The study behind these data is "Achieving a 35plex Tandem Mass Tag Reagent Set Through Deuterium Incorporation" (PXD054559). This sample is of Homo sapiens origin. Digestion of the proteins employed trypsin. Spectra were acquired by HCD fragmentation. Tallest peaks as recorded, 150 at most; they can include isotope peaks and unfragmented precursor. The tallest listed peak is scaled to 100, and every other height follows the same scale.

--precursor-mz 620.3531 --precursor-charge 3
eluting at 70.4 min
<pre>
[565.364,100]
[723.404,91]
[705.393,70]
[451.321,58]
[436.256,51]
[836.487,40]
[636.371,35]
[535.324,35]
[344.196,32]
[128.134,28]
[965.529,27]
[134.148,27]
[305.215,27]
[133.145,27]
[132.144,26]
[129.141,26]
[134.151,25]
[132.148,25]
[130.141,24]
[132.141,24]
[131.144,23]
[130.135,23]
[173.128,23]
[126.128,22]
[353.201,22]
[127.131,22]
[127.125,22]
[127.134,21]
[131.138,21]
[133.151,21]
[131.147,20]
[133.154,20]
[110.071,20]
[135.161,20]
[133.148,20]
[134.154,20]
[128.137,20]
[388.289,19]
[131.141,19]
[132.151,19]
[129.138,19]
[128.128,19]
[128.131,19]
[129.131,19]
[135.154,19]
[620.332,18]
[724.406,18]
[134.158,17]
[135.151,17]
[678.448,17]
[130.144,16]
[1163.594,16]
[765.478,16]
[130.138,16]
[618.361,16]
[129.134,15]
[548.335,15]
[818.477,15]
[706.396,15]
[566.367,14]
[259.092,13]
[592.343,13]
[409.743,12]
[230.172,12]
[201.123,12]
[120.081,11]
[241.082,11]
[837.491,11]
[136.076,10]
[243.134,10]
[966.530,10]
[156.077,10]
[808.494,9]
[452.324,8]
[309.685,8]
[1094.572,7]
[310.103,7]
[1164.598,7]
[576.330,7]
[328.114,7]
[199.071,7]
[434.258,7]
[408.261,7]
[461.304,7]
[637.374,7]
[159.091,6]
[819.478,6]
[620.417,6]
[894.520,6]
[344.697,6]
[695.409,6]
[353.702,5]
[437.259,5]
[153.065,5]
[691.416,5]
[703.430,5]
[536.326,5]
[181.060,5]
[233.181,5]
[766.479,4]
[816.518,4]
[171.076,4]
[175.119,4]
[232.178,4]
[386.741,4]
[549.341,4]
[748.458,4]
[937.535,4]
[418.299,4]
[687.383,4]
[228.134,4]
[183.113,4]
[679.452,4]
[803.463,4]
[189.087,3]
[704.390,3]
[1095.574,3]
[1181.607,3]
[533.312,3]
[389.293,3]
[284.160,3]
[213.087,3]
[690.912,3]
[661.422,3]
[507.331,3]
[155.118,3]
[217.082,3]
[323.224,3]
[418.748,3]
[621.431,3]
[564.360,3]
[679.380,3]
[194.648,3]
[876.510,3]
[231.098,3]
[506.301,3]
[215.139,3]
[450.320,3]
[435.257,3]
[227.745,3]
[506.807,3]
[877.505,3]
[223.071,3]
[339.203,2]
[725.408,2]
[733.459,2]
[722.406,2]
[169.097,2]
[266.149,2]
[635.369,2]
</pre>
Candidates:
  (tmtpro)-MVTSLEESLNK(tmtpro): high, 99%
Chemical formula: C68[13C]14H141N15[15N]4O26S
Theoretical neutral mass: 1858.0367 Da
Error: +0.4 ppm
Explained intensity: 82%
Cleavages seen: 10 of 10
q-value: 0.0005
Source protein: Nucleoprotein TPR (TPR, P12270)
Position in protein: 968-978
Observed mass: 1858.037 Da
Residues the ladder does not order: none
What each peak is:
m/z 126.128: tag reporter
m/z 127.125: tag reporter
m/z 127.131: tag reporter
m/z 127.134: tag reporter
m/z 128.128: tag reporter
m/z 128.131: tag reporter
m/z 128.134: tag reporter
m/z 128.137: tag reporter
m/z 129.131: tag reporter
m/z 129.134: tag reporter
m/z 129.138: tag reporter
m/z 129.141: tag reporter
m/z 130.135: tag reporter
m/z 130.138: tag reporter
m/z 130.141: tag reporter
m/z 130.144: tag reporter
m/z 131.138: tag reporter
m/z 131.141: tag reporter
m/z 131.144: tag reporter
m/z 131.147: tag reporter
m/z 132.141: tag reporter
m/z 132.144: tag reporter
m/z 132.148: tag reporter
m/z 132.151: tag reporter
m/z 133.145: tag reporter
m/z 133.148: tag reporter
m/z 133.151: tag reporter
m/z 133.154: tag reporter
m/z 134.148: tag reporter
m/z 134.151: tag reporter
m/z 134.154: tag reporter
m/z 134.158: tag reporter
m/z 135.151: tag reporter
m/z 135.154: tag reporter
m/z 135.161: tag reporter
m/z 171.076: int(TS-H2O)
m/z 173.128: int(VT-CO)
m/z 183.113: int(VT-H2O)
m/z 189.087: int(TS)
m/z 199.071: int(ES-H2O)
m/z 201.123: int(VT)
m/z 215.139: int(LE-CO)
m/z 217.082: int(ES)
m/z 228.134: int(LN)
m/z 231.098: int(EE-CO)
m/z 241.082: int(EE-H2O)
m/z 243.134: int(LE)
m/z 259.092: int(EE)
m/z 305.215: tag ion
m/z 408.261: a1+
m/z 436.256: b1+
m/z 437.259: b1+ isotope
m/z 451.321: y1+
m/z 452.324: y1+ isotope
m/z 507.331: a2+
m/z 535.324: b2+
m/z 536.326: b2+ isotope
m/z 548.335: y2-NH3+
m/z 549.341: y2-NH3+ isotope
m/z 565.364: y2+
m/z 566.367: y2+ isotope
m/z 618.361: b3-H2O+
m/z 636.371: b3+
m/z 637.374: b3+ isotope
m/z 661.422: y3-NH3+
m/z 678.448: y3+
m/z 679.452: y3+ isotope
m/z 695.409: a4+
m/z 705.393: b4-H2O+
m/z 706.396: b4-H2O+ isotope
m/z 723.404: b4+
m/z 724.406: b4+ isotope
m/z 725.408: b4+ 2nd isotope
m/z 748.458: y4-NH3+
m/z 765.478: y4+
m/z 766.479: y4+ isotope
m/z 808.494: a5+
m/z 818.477: b5-H2O+
m/z 819.478: b5-H2O+ isotope
m/z 836.487: b5+
m/z 837.491: b5+ isotope
m/z 876.510: y5-H2O+
m/z 894.520: y5+
m/z 937.535: a6+
m/z 965.529: b6+
m/z 966.530: b6+ isotope
m/z 1094.572: b7+
m/z 1095.574: b7+ isotope
m/z 1163.594: b8-H2O+
m/z 1164.598: b8-H2O+ isotope
m/z 1181.607: b8+